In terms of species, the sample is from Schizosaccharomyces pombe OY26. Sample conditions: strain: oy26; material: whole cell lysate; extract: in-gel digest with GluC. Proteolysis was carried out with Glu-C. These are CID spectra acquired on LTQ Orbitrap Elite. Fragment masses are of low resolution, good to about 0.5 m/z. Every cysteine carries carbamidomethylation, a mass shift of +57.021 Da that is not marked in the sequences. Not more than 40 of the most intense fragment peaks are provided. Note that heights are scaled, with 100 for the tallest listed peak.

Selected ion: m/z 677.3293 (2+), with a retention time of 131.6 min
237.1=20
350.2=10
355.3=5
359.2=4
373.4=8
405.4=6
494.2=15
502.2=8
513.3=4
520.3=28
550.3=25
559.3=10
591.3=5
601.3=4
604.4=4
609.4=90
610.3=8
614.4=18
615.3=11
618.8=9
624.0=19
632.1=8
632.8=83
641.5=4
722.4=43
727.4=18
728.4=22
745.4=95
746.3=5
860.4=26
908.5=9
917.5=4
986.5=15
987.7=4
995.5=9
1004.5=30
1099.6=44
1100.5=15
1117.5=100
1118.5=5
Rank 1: MLNSWIDGSLFA
Match confidence: near certain, 99%
Formula: C62H92N14O18S; Intensity explained: 71%; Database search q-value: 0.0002; Measured neutral mass: 1352.644 Da; Residues the ladder does not order: M1-N3, F11-A12
Peaks accounted for:
237.1=20 "y2"
350.2=10 "y3"
355.3=5 "?"
359.2=4 "b3"
373.4=8 "?"
405.4=6 "?"
494.2=15 "y5"
502.2=8 "?"
513.3=4 "?"
520.3=28 "?"
550.3=25 "?"
559.3=10 "?"
591.3=5 "y6-H2O"
601.3=4 "?"
604.4=4 "a5"
609.4=90 "y6"
610.3=8 "y6+i"
614.4=18 "b5-H2O"
615.3=11 "?"
618.8=9 "?"
624.0=19 "?"
632.1=8 "?"
632.8=83 "?"
641.5=4 "?"
722.4=43 "y7"
727.4=18 "b6-H2O"
728.4=22 "b6-NH3"
745.4=95 "b6"
746.3=5 "b6+i"
860.4=26 "b7"
908.5=9 "y8"
917.5=4 "b8"
986.5=15 "b9-H2O"
987.7=4 "b9-H2O+i"
995.5=9 "y9"
1004.5=30 "b9"
1099.6=44 "b10-H2O"
1100.5=15 "?"
1117.5=100 "b10"
1118.5=5 "b10+i"